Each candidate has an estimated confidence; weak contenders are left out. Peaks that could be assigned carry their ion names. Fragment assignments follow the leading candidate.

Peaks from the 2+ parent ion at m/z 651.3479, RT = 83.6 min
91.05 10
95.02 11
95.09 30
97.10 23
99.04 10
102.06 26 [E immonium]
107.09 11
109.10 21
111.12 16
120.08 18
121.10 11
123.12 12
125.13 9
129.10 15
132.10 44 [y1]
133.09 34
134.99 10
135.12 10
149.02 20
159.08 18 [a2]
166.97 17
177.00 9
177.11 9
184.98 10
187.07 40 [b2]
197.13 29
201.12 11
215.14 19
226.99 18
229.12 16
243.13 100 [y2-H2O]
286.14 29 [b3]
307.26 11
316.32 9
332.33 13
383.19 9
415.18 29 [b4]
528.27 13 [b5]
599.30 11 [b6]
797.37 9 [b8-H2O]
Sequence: DAVEIAESILEL
Probability correct: 99%
Modified residues: none
Theoretical neutral mass: 1300.6762 Da
Share of listed intensity explained: 41%
Measured neutral mass: 1300.681 Da
Residues the ladder does not order: D1-A2, E7-E11

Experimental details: The material is from Roseburia intestinalis L1-82. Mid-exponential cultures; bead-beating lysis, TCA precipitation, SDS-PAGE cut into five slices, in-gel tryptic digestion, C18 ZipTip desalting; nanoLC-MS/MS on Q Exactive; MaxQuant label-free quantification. The digest was prepared with trypsin. These are HCD spectra acquired on Q Exactive.